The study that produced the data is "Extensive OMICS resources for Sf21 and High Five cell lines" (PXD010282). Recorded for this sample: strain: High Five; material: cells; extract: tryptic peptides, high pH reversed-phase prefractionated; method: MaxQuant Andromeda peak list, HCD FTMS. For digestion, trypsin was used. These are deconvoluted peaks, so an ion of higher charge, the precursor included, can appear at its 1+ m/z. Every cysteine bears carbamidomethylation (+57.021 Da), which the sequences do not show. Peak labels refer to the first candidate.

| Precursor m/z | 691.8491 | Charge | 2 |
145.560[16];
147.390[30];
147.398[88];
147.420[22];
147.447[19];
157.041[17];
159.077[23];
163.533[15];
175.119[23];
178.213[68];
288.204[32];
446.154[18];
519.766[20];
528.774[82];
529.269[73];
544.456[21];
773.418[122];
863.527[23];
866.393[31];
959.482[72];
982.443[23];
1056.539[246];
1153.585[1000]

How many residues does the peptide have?
Its length is 14 residues.

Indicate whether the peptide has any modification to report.
No, there is none to report.

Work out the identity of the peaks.
175.12 → y1
288.20 → y2
773.42 → y7
959.48 → y9
1056.54 → y10
528.77 → y10^2+
1153.59 → y11
159.08 → b2
519.77 → y10-18^2+

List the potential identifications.
SAAPPGESPTAEIR
Confidence in the match: high, 99%

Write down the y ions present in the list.
y1, y2, y7, y9, y10 and y11.